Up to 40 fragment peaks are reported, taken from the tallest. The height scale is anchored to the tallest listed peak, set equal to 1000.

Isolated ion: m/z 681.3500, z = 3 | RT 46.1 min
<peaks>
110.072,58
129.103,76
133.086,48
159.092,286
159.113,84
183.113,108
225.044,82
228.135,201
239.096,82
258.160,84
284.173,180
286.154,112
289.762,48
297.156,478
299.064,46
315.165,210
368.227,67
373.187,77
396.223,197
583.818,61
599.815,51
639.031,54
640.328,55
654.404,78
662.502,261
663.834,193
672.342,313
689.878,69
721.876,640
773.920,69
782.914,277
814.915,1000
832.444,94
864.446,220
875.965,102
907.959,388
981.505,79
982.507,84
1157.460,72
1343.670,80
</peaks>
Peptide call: AGVSVWVQAVEM[Oxidation]DRTLHK, 90%
Modifications: oxidation on M12 | Chemical formula: C89H144N26O27S | Theoretical neutral mass: 2041.0415 Da | Error: -6.5 ppm | Bond coverage: 7 of 17 | Protein: START domain-containing protein 10 (STARD10, Q9Y365) | Location: 50-67 | Protein's organism: Homo sapiens | Measured neutral mass: 2041.028 Da
Ion assignments: 814.915 y13^2+ | 721.876 y12^2+ | 297.156 b4-H2O | 907.959 y15^2+ | 672.342 y11^2+ | 159.092 imm. W | 782.914 y13-CH4SO^2+ | 864.446 y14^2+ | 315.165 b4 | 228.135 b3 | 396.223 b5-H2O | 663.834 y11-NH3^2+ | 284.173 y2 | 286.154 int. VW | 875.965 y15-CH4SO^2+ | 832.444 y14-CH4SO^2+ | 258.160 int. VW-CO | 982.507 y8-CH4SO iso1 | 1343.670 y11 | 981.505 y8-CH4SO | 654.404 y5 | 373.187 int. SVW | 129.103 y1-H2O | 689.878 y12-CH4SO^2+ | 110.072 imm. H

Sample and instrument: Source species: Homo sapiens. The protease used was trypsin. The experiment used HCD for fragmentation.